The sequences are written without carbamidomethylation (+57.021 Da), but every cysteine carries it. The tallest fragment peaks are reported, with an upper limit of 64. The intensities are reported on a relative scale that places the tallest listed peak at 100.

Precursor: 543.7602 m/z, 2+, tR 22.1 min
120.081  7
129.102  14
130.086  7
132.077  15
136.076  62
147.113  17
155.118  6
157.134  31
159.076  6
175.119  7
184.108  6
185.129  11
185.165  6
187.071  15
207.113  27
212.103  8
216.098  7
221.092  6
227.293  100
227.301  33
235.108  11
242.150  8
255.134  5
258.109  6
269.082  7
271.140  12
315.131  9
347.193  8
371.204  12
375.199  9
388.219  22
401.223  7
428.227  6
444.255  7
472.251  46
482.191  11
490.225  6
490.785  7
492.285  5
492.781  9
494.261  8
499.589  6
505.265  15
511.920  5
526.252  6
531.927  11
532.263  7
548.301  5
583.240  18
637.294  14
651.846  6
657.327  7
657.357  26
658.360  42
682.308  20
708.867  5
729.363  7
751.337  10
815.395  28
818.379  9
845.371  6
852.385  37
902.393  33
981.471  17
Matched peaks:
147.113	y1
482.191	y4
583.240	y5
682.308	y6
845.371	y7
902.393	y8
185.129	b2
242.150	b3
129.102	y1-H2O
130.086	y1-NH3
157.134	a2
136.076	imm Y
Peptide matches: {"ALGYVTGDM[Dioxidation]K": "85%", "other": "15%"}
PTMs: dioxidation on M9 | Formula: C46H75N11O17S | Calculated monoisotopic mass: 1085.5063 Da | Mass error: -0.4 ppm | Cleavages seen: 6 of 9 | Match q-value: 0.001 | Protein match: Urea transporter 1 (SLC14A1, Q13336) | Position in protein: 34-43 | Residues whose order the peaks leave open: A1-L2, G7-M9

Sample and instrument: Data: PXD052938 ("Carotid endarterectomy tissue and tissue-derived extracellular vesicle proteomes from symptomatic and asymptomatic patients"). The sample analysed here came from Homo sapiens. Proteins were subjected to digestion with trypsin. Mass spectrometer Orbitrap Exploris 480, fragmentation HCD.